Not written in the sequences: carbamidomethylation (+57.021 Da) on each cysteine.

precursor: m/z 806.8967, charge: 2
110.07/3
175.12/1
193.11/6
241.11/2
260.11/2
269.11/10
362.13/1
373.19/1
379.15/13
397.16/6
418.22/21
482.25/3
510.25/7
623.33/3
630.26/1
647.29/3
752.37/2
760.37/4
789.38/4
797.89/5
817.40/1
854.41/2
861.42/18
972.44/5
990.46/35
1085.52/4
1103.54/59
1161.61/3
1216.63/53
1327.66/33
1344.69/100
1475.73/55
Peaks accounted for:
- Imm-H, 110.07
- y(1), 175.12
- a(2), 241.11
- internal-MQ, 260.11
- b(2), 269.11
- internal-MQI, 373.19
- b(3)-H2O, 379.15
- b(3), 397.16
- y(3), 418.22
- a(4), 482.25
- b(4), 510.25
- b(5), 623.33
- y(5)-NH3, 630.26
- y(5), 647.29
- b(6), 752.37
- y(6), 760.37
- precursor-H2O²⁺, 797.89
- y(7), 861.42
- y(8), 990.46
- y(9), 1103.54
- y(10), 1216.63
- y(11)-NH3, 1327.66
- y(11), 1344.69
- y(12), 1475.73
ID: HMQIIETINDGWR, secure
PTMs: none | Calculated mass: 1611.7828 Da | Bond coverage: 10 of 12 | Measured neutral mass: 1611.779 Da | Order not shown by the fragments: N9-D10, G11-W12

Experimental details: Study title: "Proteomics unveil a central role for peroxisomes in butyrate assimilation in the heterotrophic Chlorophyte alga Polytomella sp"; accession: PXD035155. Sample organism: Polytomella sp. SAG 198.80. Experimental condition: strain: SAG 198.80; material: cells; medium: HBP medium with butyrate (1 gC/L); time: exponential growth phase. The peptides result from digestion with trypsin. Data acquired on Q Exactive HF.